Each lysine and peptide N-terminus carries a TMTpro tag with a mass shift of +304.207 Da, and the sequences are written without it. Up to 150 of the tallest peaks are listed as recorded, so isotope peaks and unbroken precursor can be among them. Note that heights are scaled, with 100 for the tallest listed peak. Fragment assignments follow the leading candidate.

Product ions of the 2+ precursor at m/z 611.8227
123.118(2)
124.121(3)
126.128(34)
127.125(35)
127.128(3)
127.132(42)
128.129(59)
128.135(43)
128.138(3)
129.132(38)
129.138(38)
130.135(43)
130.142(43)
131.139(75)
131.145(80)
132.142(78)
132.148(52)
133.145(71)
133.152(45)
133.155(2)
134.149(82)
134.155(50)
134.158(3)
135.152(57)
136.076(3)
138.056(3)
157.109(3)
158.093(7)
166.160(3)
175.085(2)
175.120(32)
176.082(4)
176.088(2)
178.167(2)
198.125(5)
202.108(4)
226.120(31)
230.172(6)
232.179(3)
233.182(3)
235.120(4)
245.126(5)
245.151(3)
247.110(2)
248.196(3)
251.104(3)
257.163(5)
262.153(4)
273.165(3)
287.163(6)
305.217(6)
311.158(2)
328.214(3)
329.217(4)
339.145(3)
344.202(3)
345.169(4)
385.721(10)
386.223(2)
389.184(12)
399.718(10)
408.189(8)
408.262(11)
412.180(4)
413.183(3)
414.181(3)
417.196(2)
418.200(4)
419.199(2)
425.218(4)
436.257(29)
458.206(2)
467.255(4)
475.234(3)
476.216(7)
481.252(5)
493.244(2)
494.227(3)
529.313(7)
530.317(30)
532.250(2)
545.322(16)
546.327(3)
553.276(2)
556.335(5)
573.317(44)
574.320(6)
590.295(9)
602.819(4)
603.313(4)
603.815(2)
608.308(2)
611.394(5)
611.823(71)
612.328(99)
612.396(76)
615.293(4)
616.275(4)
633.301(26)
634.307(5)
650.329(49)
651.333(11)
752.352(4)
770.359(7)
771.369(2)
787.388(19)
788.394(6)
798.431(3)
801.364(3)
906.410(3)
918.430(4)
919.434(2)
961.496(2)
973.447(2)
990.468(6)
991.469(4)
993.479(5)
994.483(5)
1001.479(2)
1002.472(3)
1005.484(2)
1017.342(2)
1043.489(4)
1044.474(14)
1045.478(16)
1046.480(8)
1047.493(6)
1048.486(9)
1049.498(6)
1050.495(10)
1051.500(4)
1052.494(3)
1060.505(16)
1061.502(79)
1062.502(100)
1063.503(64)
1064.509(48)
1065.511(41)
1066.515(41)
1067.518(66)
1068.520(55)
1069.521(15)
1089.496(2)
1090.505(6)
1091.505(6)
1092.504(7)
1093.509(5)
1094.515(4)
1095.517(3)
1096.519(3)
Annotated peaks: 126.128 = reporter ion, 127.125 = reporter ion, 127.128 = reporter ion, 127.132 = reporter ion, 128.129 = reporter ion, 128.135 = reporter ion, 128.138 = reporter ion, 129.132 = reporter ion, 129.138 = reporter ion, 130.135 = reporter ion, 130.142 = reporter ion, 131.139 = reporter ion, 131.145 = reporter ion, 132.142 = reporter ion, 132.148 = reporter ion, 133.145 = reporter ion, 133.152 = reporter ion, 133.155 = reporter ion, 134.149 = reporter ion, 134.155 = reporter ion, 134.158 = reporter ion, 135.152 = reporter ion, 136.076 = Imm-Y, 157.109 = y1-H2O, 158.093 = y1-NH3, 175.120 = y1, 245.126 = y2-NH3, 262.153 = y2, 305.217 = intact tag, 389.184 = internal PQY, 399.718 = b4 2+, 408.189 = y3-NH3, 408.262 = a1, 425.218 = y3, 436.257 = b1, 476.216 = internal PQYS, 481.252 = b5 2+, 545.322 = a2, 546.327 = a2 13C, 553.276 = y4, 573.317 = b2, 574.320 = b2 13C, 602.819 = precursor-H2O 2+, 603.313 = precursor-NH3 2+, 603.815 = precursor-NH3 2+ 13C, 611.823 = precursor 2+, 612.328 = precursor 2+ 13C, 633.301 = y5-NH3, 634.307 = y5-NH3 13C, 650.329 = y5, 651.333 = y5 13C, 770.359 = y6-NH3, 771.369 = y6-NH3 13C, 787.388 = y6, 788.394 = y6 13C, 798.431 = b4, 961.496 = b5
ID: MHPQYSR, 0.99
Mods: only the fixed ones | Elemental formula: C47[13C]7H84N14[15N]2O14S | Calculated monoisotopic mass: 1221.6249 Da | Error: +4.8 ppm | Bond coverage: 6 of 6 | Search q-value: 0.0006 | From protein: Hexokinase-1 (Hk1, P17710)

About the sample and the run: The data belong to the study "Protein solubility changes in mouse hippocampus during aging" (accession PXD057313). Sample source (organism): Mus musculus. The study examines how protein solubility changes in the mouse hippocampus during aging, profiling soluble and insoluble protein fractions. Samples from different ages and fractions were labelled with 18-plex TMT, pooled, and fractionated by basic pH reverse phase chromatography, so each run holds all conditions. Sample conditions: run type: fraction series; material: hippocampus; fraction: 40. The proteins underwent trypsin digestion. Fragmentation was carried out by HCD, with Orbitrap Exploris 480 as the instrument.